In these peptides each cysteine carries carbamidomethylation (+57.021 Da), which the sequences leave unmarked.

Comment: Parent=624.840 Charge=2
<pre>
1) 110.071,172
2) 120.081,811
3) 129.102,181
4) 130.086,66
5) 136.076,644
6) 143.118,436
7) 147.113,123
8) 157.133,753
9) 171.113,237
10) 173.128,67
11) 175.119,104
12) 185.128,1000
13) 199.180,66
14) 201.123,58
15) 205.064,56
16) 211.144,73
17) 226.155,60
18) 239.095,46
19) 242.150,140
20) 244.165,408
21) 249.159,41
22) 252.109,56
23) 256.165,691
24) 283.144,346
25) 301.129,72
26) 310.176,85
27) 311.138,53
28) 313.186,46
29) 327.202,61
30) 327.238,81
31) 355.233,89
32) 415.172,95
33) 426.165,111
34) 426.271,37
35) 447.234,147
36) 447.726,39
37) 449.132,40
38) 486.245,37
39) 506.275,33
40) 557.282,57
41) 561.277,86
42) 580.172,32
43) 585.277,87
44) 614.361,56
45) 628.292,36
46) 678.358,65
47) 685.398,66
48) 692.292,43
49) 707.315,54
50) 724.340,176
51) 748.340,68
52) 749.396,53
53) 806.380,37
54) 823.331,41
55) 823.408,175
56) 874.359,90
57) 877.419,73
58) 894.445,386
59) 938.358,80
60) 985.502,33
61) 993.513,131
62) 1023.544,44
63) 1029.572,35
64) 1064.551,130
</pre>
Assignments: 147.113 (y1+), 310.176 (y2+), 447.234 (y3+), 561.277 (y4+), 724.340 (y5+), 823.408 (y6+), 894.445 (y7+), 447.726 (y7++), 993.513 (y8+), 1064.551 (y9+), 185.128 (b2+), 256.165 (b3+), 355.233 (b4+), 426.271 (b5+), 129.102 (y1-H2O+), 130.086 (y1-NH3+), 707.315 (y5-NH3+), 806.380 (y6-NH3+), 877.419 (y7-NH3+), 157.133 (a2+), 327.238 (a4+), 143.118 (internal-AV-CO), 171.113 (internal-AV), 242.150 (internal-AVA), 252.109 (internal-NH), 301.129 (internal-HY), 415.172 (internal-YNH), 110.071 (H immonium), 136.076 (Y immonium)
What it could be: {"ALAVAVYNHYK": "confident"}
PTMs: none
Molecular formula: C59H89N15O15
Theoretical neutral mass: 1247.6663 Da
Neutral mass: 1247.665 Da
Stretches of unproven order: A1-L2

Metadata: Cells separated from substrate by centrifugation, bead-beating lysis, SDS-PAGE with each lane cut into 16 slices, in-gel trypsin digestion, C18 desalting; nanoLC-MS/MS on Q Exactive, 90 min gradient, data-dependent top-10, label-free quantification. Experimental condition: organism: SEM1b microbial consortium (Ruminiclostridium thermocellum, Coprothermobacter proteolyticus, Methanothermobacter thermautotrophicus and others); material: cells from culture; medium: spruce cellulose medium; time: 13 h. The sample was digested using trypsin. Mass spectrometer: Q Exactive. Fragmentation method: HCD.